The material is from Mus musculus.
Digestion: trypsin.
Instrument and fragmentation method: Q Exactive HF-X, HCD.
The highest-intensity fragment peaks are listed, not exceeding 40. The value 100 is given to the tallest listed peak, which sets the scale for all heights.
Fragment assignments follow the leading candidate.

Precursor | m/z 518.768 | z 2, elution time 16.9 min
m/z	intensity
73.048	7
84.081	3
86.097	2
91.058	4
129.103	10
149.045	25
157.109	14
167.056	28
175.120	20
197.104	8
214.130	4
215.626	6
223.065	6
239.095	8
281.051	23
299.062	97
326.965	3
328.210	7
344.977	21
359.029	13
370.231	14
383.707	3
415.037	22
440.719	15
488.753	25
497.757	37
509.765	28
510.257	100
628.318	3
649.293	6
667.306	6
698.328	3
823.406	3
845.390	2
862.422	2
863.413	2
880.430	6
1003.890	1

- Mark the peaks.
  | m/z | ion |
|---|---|
| 175.12 | y1 |
| 667.31 | y5 |
| 823.41 | y6 |
| 214.13 | b2 |
| 370.23 | b3 |
| 628.32 | b5 |
| 862.42 | b7 |
| 157.11 | y1-H2O |
| 649.29 | y5-H2O |
| 197.10 | b2-NH3 |
| 698.33 | b6-NH3 |
| 845.39 | b7-NH3 |
| 509.77 | precursor-H2O^2 |
| 510.26 | precursor-NH3^2 |

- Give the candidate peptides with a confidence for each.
  GRREESFR - 95%

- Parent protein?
  pre-mRNA 3' end processing protein WDR33 (Wdr33, Q8K4P0), residues 1091 to 1098.

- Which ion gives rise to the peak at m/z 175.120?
  The annotation at m/z 175.120 is y1, which stands for the last residue (R), charge 1+.

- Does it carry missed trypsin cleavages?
  2, located after R2 and R3.